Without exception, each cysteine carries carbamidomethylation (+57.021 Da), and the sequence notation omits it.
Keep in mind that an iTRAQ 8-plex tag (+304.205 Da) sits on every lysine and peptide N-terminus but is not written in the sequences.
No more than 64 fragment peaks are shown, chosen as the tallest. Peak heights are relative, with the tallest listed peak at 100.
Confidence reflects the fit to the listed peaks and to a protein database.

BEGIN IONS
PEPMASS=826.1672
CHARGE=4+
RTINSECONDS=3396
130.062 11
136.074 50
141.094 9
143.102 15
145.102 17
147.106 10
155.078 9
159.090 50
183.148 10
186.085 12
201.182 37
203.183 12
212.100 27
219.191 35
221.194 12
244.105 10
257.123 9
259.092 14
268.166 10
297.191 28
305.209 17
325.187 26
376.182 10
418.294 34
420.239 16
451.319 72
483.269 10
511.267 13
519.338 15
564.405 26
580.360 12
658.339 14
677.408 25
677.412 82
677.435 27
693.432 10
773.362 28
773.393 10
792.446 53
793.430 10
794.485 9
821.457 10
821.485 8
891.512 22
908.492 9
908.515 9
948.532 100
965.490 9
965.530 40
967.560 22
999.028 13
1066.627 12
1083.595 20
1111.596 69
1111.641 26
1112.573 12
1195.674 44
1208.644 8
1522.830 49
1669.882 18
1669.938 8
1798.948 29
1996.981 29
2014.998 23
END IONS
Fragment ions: 136.074: imm Y; 159.090: imm W; 268.166: int PLG; 325.187: int PGGL; 418.294: b1+; 451.319: y1+; 483.269: y7++; 511.267: int PGGLW; 519.338: b2+; 580.360: y2+; 658.339: int PGGLWF; 677.412: b4+; 792.446: b5+; 821.457: y5+; 891.512: b6+; 908.492: y6+; 948.532: b7+; 965.530: y7+; 1083.595: a8+; 1111.596: b8+; 1208.644: b9+
What it could be:
1) LTGTDVGYPGGLWFDPLGWGSGSPEK, almost certain, 99%
Molecular formula: C139[13C]14H225N35[15N]2O44; Calculated mass: 3300.6917 Da; Bonds covered: 13 of 25; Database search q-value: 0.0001; Precursor neutral mass: 3300.640 Da

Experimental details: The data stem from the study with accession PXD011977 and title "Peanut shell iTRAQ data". Origin (species): Arachis hypogaea. The sample: run type: fraction series; material: shell; extract: high-pH reversed-phase peptide fraction; itraq channels: mixed treatment conditions. The digestion used trypsin. The spectra were recorded on TripleTOF 5600.